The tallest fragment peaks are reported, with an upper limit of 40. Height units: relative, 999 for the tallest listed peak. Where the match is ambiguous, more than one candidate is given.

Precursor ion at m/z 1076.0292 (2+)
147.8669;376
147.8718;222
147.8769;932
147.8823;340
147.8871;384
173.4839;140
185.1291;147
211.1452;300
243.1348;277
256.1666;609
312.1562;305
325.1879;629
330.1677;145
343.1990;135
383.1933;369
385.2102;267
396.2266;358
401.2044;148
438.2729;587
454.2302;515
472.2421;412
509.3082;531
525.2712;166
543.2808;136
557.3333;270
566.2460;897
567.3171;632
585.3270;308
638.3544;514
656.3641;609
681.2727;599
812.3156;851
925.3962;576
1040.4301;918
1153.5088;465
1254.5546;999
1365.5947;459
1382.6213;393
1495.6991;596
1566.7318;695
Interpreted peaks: y4 = 566.2460; y5 = 681.2727; y6 = 812.3156; y7 = 925.3962; y8 = 1040.4301; y9 = 1153.5088; y10 = 1254.5546; y11 = 1382.6213; y12 = 1495.6991; y13 = 1566.7318; b3 = 256.1666; b4 = 385.2102; b5 = 472.2421; b6 = 585.3270; b7 = 656.3641; y11-NH3 = 1365.5947; b5-H2O = 454.2302; b6-H2O = 567.3171; b7-H2O = 638.3544; a6 = 557.3333; internal AL = 185.1291; internal LE = 243.1348; internal LES-H2O = 312.1562; internal LQT-H2O = 325.1879; internal LES = 330.1677; internal LQT = 343.1990; internal ALES = 401.2044
ID: AALESIALQTLDIMDC(+57.02)MQK (very high)
PTMs: carbamidomethylation on C16
Formula: C90H155N23O31S3
Intensity explained: 73%
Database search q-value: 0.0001
From protein: Glycerol kinase (glpK, Q726H4)
Order not shown by the fragments: A1-L3, C16-K19

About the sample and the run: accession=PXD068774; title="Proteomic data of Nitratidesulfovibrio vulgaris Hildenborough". The biological source of the sample is Nitratidesulfovibrio vulgaris str. Hildenborough. Sample conditions: strain: Hildenborough DSM 644; material: whole cell pellet; treatment: no sulfamethoxazole; dose: 0 µM; medium: hydrogen, acetate, sulfate; time: day 31, late stationary phase; extract: tryptic digest of crude extract. Enzyme: trypsin. For these measurements the instrument was Orbitrap Fusion and fragmentation was done by HCD.